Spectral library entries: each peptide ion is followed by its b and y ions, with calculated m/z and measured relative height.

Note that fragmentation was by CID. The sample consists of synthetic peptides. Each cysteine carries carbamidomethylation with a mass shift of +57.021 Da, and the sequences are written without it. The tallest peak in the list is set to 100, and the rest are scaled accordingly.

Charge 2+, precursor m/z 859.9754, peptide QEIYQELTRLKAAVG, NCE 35
371.193 13 b3
445.277 7 y5
534.256 6 b4
558.361 6 y6
581.299 12 b9^2+
593.351 3 y11^2+
637.841 9 b10^2+
662.314 3 b5
674.883 4 y12^2+
701.888 15 b11^2+
714.462 13 y7
731.425 13 y13^2+
737.407 52 b12^2+
772.925 66 b13^2+
791.357 4 b6
795.946 7 y14^2+
815.510 16 y8
822.459 100 b14^2+
904.441 6 b7
928.594 7 y9
1005.489 3 b8
1057.636 7 y10
1161.590 16 b9
1185.695 6 y11
1274.674 46 b10
1348.758 7 y12
1402.769 12 b11

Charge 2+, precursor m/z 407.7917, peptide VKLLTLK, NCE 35
147.113 2 y1
228.171 17 b2
260.197 1 y2
341.255 4 b3
358.257 19 y6^2+
361.245 5 y3
454.339 2 b4
474.329 12 y4
555.386 1 b5
587.413 100 y5
668.471 5 b6
715.508 8 y6

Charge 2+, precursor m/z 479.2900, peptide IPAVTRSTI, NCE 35
211.144 4 b2
233.150 4 y2
282.181 2 b3
381.250 4 b4
413.743 15 b8^2+
422.748 100 y8^2+
577.330 10 y5
676.399 7 y6
747.436 15 y7
826.478 9 b8
844.489 6 y8